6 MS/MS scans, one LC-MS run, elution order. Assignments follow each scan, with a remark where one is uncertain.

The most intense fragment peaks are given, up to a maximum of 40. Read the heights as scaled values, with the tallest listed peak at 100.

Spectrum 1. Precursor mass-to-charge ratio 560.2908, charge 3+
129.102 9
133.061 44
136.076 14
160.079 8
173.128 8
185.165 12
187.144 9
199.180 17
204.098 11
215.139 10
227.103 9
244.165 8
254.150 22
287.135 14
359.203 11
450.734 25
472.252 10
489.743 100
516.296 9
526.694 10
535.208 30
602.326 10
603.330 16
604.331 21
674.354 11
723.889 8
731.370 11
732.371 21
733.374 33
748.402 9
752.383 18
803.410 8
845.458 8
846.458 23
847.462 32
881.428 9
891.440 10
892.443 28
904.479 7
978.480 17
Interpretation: MTVENIVSAHQPQPK
How sure: 60%
Identified fragments: 129.102 = y1-H2O, 244.165 = y2, 674.354 = y12++, 723.889 = y13++

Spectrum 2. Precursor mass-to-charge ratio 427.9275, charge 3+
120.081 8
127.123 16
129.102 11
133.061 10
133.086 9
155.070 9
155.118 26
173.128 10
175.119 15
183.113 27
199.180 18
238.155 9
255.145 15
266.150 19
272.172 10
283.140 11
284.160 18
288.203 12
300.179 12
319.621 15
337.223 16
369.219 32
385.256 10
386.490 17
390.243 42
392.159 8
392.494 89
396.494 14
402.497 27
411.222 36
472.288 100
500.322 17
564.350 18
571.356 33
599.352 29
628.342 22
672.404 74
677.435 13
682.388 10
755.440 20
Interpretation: PGQPPKLLIYR
How sure: 75%
Identified fragments: 175.119 = y1, 255.145 = a3, 283.140 = b3, 500.322 = y8++, 564.350 = y4, 677.435 = y5

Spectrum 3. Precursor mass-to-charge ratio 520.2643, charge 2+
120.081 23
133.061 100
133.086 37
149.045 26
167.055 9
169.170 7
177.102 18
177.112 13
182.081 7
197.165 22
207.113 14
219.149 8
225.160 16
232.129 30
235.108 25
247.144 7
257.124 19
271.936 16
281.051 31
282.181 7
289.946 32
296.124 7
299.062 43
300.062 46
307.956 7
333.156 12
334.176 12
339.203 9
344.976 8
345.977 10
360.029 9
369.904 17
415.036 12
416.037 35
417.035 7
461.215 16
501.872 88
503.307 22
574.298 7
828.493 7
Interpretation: GFQQISFVN
How sure: 99%
Identified fragments: 120.081 = immonium F, 133.061 = y1, 177.102 = a2, 232.129 = y2, 333.156 = b3, 334.176 = int SFV, 461.215 = b4, 574.298 = b5

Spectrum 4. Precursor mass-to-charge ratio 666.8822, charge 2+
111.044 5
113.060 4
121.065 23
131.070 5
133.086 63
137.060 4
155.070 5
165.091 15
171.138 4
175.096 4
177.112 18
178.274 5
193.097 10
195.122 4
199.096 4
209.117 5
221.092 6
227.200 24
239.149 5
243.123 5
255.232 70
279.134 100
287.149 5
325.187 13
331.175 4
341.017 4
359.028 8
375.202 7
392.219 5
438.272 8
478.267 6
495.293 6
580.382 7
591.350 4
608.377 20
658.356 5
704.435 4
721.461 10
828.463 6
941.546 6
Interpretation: GYIPNLLGIIPY
How sure: 80%
Identified fragments: 193.097 = a2, 221.092 = b2, 279.134 = y2, 325.187 = int IPN, 392.219 = y3, 438.272 = int IPNL, 495.293 = int PNLLG, 608.377 = int PNLLGI, 658.356 = b6, 828.463 = b8, 941.546 = b9

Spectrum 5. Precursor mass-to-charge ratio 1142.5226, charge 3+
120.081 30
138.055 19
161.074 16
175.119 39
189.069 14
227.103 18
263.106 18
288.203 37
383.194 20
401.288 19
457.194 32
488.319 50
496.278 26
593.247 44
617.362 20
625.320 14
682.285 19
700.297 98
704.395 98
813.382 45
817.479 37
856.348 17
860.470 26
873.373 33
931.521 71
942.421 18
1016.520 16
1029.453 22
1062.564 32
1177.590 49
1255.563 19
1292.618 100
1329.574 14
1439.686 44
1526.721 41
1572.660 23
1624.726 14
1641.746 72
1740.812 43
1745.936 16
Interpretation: GMEPEGVIESNWNEIVDSFDDMNLSESLLR
How sure: 99%
Identified fragments: 120.081 = immonium F, 161.074 = a2, 175.119 = y1, 189.069 = b2, 227.103 = int EP, 288.203 = y2, 383.194 = int PEGV, 401.288 = y3, 488.319 = y4, 496.278 = int PEGVI, 617.362 = y5, 625.320 = int PEGVIE, 682.285 = b7-H2O, 700.297 = b7, 704.395 = y6, 813.382 = b8, 817.479 = y7, 931.521 = y8, 942.421 = b9, 1029.453 = b10, 1062.564 = y9, 1177.590 = y10, 1292.618 = y11, 1329.574 = b12, 1439.686 = y12, 1526.721 = y13, 1572.660 = b14, 1624.726 = y14-NH3, 1641.746 = y14, 1740.812 = y15

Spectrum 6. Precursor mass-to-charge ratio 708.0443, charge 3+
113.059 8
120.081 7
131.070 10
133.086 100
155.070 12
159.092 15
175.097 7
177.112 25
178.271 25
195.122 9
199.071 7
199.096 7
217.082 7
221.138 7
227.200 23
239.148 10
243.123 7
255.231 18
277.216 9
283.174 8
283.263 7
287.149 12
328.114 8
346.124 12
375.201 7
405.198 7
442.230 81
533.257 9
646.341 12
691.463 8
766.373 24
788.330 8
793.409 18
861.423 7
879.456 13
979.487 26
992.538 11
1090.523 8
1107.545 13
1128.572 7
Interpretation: FGM(ox)LPLGEPAVLISEFLDR picked at isotope +2
How sure: 60%
Identified fragments: 120.081 = immonium F, 766.373 = y6, 861.423 = b8, 879.456 = y7, 992.538 = y8, 1128.572 = b11

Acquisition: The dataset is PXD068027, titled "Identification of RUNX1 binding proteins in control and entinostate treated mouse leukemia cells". Organism of origin: Mus musculus. The sample: strain: CM+ leukemia cells (Cbfb+/56M, Mx1-Cre+), mixed C57BL/6;129S background; material: leukemia cells, nuclear lysate; health: acute myeloid leukemia; treatment: vehicle (DMSO); time: 24 h; extract: anti-RUNX1 immunoprecipitation. Proteolysis was carried out with trypsin. Fragment spectra were generated by HCD and measured on Orbitrap Fusion Lumos.